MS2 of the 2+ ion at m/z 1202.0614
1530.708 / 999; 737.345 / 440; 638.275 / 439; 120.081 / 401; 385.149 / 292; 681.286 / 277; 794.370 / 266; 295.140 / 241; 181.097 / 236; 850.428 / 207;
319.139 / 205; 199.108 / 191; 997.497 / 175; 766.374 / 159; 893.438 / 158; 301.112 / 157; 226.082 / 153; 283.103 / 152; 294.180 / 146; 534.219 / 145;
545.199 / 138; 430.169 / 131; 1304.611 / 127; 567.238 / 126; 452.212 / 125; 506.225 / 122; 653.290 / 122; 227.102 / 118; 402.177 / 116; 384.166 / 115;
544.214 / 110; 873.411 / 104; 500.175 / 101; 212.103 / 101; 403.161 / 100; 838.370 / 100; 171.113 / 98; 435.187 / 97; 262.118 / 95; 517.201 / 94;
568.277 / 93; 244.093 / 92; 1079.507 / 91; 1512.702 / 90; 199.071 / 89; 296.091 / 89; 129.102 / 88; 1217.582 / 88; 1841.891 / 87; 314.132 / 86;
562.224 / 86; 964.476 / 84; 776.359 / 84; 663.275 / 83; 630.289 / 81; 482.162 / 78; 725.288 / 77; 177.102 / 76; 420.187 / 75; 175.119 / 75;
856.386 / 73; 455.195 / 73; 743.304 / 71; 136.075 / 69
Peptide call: ENGFNPTIPESGYFIVADW[+31.9898]SK, 90%
Elemental formula: C110H155N25O36 | Mass error: +0.7 ppm | Share of listed intensity explained: 67% | Bond coverage: 12 of 20 | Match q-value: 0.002 | Observed mass: 2402.108 Da
Ions assigned:
1530.708 / 999 "y13"; 737.345 / 440 "y6"; 638.275 / 439 "y5"; 120.081 / 401 "immonium F"; 385.149 / 292 "?"; 681.286 / 277 "internal PESGYF"; 794.370 / 266 "?"; 295.140 / 241 "?"; 181.097 / 236 "internal PT-H2O"; 850.428 / 207 "y7";
319.139 / 205 "internal NGF"; 199.108 / 191 "internal PT"; 997.497 / 175 "y8"; 766.374 / 159 "?"; 893.438 / 158 "?"; 301.112 / 157 "b3"; 226.082 / 153 "b2-H2O"; 283.103 / 152 "b3-H2O"; 294.180 / 146 "?"; 534.219 / 145 "internal PESGY";
545.199 / 138 "b5-NH3"; 430.169 / 131 "b4-H2O"; 1304.611 / 127 "y11"; 567.238 / 126 "y4"; 452.212 / 125 "y3"; 506.225 / 122 "?"; 653.290 / 122 "?"; 227.102 / 118 "internal PE"; 402.177 / 116 "?"; 384.166 / 115 "?";
544.214 / 110 "b5-H2O"; 873.411 / 104 "b8"; 500.175 / 101 "?"; 212.103 / 101 "internal NP"; 403.161 / 100 "?"; 838.370 / 100 "?"; 171.113 / 98 "internal VA"; 435.187 / 97 "y3-NH3"; 262.118 / 95 "internal FN"; 517.201 / 94 "?";
568.277 / 93 "?"; 244.093 / 92 "b2"; 1079.507 / 91 "?"; 1512.702 / 90 "y13-H2O"; 199.071 / 89 "?"; 296.091 / 89 "?"; 129.102 / 88 "y1-H2O"; 1217.582 / 88 "y10"; 1841.891 / 87 "y16"; 314.132 / 86 "internal PES";
562.224 / 86 "b5"; 964.476 / 84 "?"; 776.359 / 84 "?"; 663.275 / 83 "?"; 630.289 / 81 "?"; 482.162 / 78 "?"; 725.288 / 77 "?"; 177.102 / 76 "?"; 420.187 / 75 "?"; 175.119 / 75 "?";
856.386 / 73 "b8-NH3"; 455.195 / 73 "internal SGYF"; 743.304 / 71 "b7-NH3"; 136.075 / 69 "immonium Y"

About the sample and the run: Species listed for the study: Spodoptera frugiperda and Trichoplusia ni. Experimental condition: strain: Sf21; material: cells; extract: tryptic peptides, high pH reversed-phase prefractionated; method: MaxQuant Andromeda peak list, HCD FTMS. Proteolytic enzyme: trypsin. Charge deconvolution was applied to those fragments whose charge was readable.